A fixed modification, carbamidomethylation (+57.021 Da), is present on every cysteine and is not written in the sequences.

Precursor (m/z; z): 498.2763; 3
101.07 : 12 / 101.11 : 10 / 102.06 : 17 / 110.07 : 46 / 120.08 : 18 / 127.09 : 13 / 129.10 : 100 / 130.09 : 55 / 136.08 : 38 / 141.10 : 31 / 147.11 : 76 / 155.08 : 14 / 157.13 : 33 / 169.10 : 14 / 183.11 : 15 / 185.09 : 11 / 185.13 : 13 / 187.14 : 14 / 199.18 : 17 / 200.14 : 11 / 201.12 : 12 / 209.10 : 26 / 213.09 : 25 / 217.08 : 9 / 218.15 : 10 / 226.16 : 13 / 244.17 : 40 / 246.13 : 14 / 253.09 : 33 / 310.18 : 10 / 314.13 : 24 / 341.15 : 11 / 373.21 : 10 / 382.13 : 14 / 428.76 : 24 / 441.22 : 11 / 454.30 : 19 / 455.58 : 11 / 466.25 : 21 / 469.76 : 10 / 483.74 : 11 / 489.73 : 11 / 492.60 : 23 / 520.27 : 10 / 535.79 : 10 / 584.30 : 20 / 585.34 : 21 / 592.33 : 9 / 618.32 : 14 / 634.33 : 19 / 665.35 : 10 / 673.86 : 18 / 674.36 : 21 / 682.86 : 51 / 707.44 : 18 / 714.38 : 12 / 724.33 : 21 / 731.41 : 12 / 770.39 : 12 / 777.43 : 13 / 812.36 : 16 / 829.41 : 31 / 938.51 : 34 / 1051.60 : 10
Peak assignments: 129.10 is y1-H2O | 147.11 is y1 | 130.09 is y1-NH3 | 682.86 is y12++ | 136.08 is immonium Y | 938.51 is y8 | 314.13 is internal-PN[+0.9840]T | 492.60 is parent-NH3+++ | 674.36 is y12-NH3++ | 634.33 is y11++ | 673.86 is b12++ | 777.43 is y6-NH3 | 226.16 is b2 | 455.58 is y12+++ | 469.76 is y8++ | 101.11 is a1 | 535.79 is b10++ | 665.35 is b12-NH3++ | 1051.60 is y9 | 310.18 is y2 | 592.33 is b11++
ID: KPN[+0.9840]TLGSNTRLYK [0.99]
Explained intensity: 43%
Backbone bonds with an ion: 7 of 12
Neutral mass: 1491.807 Da
Stretches of unproven order: N3-T4, G6-R10

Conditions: organism=Homo sapiens. The enzyme used for digestion was trypsin. Fragmentation = HCD.